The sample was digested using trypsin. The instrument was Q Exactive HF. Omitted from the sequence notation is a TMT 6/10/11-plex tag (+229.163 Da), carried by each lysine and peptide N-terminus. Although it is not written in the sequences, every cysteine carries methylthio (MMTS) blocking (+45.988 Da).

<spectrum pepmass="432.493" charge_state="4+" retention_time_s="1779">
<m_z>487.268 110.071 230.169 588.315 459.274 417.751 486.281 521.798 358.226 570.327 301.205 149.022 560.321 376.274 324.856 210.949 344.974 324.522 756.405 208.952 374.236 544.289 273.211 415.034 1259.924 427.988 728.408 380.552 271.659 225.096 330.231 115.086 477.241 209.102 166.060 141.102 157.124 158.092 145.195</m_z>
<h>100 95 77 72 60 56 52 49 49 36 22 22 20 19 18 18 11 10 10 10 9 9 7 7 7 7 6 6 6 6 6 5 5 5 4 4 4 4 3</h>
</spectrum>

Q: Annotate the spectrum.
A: 376.274 [y1] | 374.236 [y5(2+)] | 417.751 [y6(2+)] | 486.281 [y7(2+)] | 324.522 [y7(3+)] | 521.798 [y8(2+)] | 570.327 [y9(2+)] | 380.552 [y9(3+)] | 301.205 [b1] | 358.226 [b2] | 487.268 [b3] | 588.315 [b4] | 756.405 [b6] | 273.211 [a1] | 330.231 [a2] | 459.274 [a3] | 560.321 [a4] | 728.408 [a6] | 427.988 [precursor-18(4+)] | 209.102 [internal-AH] | 225.096 [internal-HS] | 110.071 [imm(H)] | 230.169 [tag ion]

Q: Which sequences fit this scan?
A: AGETPAHSSAGRK, 0.99

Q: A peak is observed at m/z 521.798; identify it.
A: Ion: y8(2+). m/z: 521.798. Corresponds to the last 8 residues (AHSSAGRK), charge 2+.

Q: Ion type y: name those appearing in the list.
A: y1, y5, y6, y7, y8 and y9.

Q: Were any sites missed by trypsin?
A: Missed after R12; count 1.

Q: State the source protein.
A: WASH complex subunit 2 (Washc2, Q80X08, Rattus norvegicus), residues 1140 to 1152 (shared; other genes: 2).